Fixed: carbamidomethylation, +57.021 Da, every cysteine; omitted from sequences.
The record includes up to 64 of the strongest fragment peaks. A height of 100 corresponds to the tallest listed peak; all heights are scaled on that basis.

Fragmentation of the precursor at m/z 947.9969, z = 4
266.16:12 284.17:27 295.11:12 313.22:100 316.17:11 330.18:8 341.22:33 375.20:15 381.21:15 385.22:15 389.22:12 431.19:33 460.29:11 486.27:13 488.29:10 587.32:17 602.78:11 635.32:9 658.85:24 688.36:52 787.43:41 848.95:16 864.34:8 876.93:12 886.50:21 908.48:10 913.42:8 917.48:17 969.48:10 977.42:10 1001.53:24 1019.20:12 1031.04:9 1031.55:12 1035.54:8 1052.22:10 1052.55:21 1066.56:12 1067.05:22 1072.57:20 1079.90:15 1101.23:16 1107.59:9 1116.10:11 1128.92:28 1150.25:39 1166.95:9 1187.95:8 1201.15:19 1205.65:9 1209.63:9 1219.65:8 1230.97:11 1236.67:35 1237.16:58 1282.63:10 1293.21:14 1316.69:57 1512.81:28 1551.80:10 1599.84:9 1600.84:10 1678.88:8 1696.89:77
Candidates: {"VGAIFM[+15.9949]VDM[+15.9949]AHIAGLVAAGVHPSPVPFADVVTTTTHK": "secure"}
Modified residues: oxidation on M6 and oxidation on M9
Molecular formula: C171H270N44O49S2
Explained intensity: 85%
Backbone bonds with an ion: 25 of 36
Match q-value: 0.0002
Source protein: Serine hydroxymethyltransferase (glyA, B5Y8G6)
Annotation:
266.16	y2-H2O
284.17	y2
295.11	internal-FM[+15.9949]
313.22	a4
316.17	internal-PFA
341.22	b4
381.21	internal-PSPV
385.22	y3
389.22	internal-GAIF
431.19	internal-PFAD
460.29	a5
486.27	y4
488.29	b5
587.32	y5
602.78	b11^2
635.32	b6
658.85	y12^2
688.36	y6
787.43	y7
848.95	y16^2
886.50	y8
908.48	y17-H2O^2
917.48	y17^2
1001.53	y9
1019.20	y30^3
1031.04	y20^2
1031.55	y20^2 iso1
1052.22	y31^3
1052.55	y31^3 iso1
1066.56	y21^2
1067.05	y21^2 iso1
1072.57	y10
1101.23	y32^3
1107.59	y22-NH3^2
1116.10	y22^2
1150.25	y33^3
1187.95	y34^3
1201.15	y24^2
1236.67	y25^2
1237.16	y25^2 iso1
1293.21	y26^2
1316.69	y12
1512.81	y14
1599.84	y15
1600.84	y15 iso1
1678.88	y16-H2O
1696.89	y16

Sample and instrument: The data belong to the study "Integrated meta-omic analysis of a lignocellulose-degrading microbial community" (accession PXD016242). The sample: organism: SEM1b microbial consortium (Ruminiclostridium thermocellum, Coprothermobacter proteolyticus, Methanothermobacter thermautotrophicus and others); material: cells from culture; medium: spruce cellulose medium; time: 23 h. Digestion: trypsin. Measured on Q Exactive (HCD).